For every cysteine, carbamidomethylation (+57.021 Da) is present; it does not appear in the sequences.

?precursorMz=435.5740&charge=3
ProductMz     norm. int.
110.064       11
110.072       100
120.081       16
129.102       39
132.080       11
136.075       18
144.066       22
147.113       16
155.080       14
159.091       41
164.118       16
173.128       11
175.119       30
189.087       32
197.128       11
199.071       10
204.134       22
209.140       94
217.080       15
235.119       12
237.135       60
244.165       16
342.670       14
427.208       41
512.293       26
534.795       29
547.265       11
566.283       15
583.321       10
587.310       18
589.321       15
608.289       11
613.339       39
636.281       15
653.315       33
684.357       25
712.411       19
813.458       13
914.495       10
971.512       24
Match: HVPGTTVTHTVR
Match probability: 0.99
Not ruled out: nothing close
Molecular formula: C56H93N19O17
Theoretical neutral mass: 1303.6997 Da
Error: +0.4 ppm
Explained intensity: 49%
Bond coverage: 8 of 11
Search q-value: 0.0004
Neutral mass: 1303.700 Da
Peptide ends: one end was not made by the enzyme
Annotated peaks: 175.119 (y1); 512.293 (y4); 613.339 (y5); 712.411 (y6); 813.458 (y7); 914.495 (y8); 971.512 (y9); 534.795 (y10^2); 237.135 (b2); 110.064 (b2-H2O^2); 209.140 (a2); 155.080 (internal-PG); 197.128 (internal-VP); 110.072 (Imm-H)

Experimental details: The protein sample was treated with trypsin for digestion. For these spectra the fragmentation method was HCD.